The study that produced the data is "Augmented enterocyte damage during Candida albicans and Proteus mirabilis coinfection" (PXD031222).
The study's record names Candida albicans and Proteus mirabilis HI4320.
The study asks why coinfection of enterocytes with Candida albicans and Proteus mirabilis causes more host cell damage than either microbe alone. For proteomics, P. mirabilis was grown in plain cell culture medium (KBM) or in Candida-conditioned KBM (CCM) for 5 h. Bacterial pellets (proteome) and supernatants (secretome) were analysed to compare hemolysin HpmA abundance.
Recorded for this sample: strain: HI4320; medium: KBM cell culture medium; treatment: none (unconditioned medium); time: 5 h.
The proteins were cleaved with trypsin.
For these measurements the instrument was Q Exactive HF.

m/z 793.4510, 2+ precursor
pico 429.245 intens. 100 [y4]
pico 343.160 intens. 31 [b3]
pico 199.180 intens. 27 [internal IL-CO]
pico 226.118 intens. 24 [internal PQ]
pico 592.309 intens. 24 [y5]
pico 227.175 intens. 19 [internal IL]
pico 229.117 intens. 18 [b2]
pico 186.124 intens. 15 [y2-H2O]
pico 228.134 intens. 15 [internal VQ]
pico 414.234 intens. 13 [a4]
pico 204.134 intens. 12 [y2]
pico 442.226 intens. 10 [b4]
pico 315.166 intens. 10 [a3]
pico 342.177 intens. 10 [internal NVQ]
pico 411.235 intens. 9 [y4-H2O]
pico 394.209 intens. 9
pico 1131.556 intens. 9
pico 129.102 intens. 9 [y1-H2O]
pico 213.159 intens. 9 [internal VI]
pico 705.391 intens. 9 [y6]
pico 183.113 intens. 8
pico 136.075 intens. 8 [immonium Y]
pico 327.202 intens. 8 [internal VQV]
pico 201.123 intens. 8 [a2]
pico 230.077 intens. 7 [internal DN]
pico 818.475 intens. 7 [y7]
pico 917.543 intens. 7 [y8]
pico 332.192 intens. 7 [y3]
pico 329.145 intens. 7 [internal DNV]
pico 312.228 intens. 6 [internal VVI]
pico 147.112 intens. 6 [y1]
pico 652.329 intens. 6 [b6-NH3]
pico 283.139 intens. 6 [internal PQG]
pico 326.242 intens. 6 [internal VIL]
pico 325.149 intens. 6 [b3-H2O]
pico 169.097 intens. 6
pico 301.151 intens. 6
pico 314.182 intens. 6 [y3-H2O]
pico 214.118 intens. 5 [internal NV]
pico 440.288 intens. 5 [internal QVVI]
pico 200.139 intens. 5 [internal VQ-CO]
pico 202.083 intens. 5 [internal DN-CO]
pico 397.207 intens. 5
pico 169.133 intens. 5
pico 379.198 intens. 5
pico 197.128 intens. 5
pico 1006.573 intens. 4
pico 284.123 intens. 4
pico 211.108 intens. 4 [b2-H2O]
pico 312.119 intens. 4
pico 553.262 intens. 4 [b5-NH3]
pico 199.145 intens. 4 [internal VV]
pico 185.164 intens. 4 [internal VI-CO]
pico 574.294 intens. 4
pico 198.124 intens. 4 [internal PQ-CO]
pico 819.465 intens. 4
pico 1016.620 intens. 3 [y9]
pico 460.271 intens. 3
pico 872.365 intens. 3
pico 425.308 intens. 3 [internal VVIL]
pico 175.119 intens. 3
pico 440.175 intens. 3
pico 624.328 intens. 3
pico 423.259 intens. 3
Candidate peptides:
* LDNVQVVILYPQGK [0.99]
Modified residues: none
Calculated mass: 1584.8875 Da
Precursor mass error: -0.1 ppm
Explained intensity: 84%
Source protein: Threonine synthase (thrC, B4F2U9)
Protein's organism: Proteus mirabilis
Residues the ladder does not order: L1-D2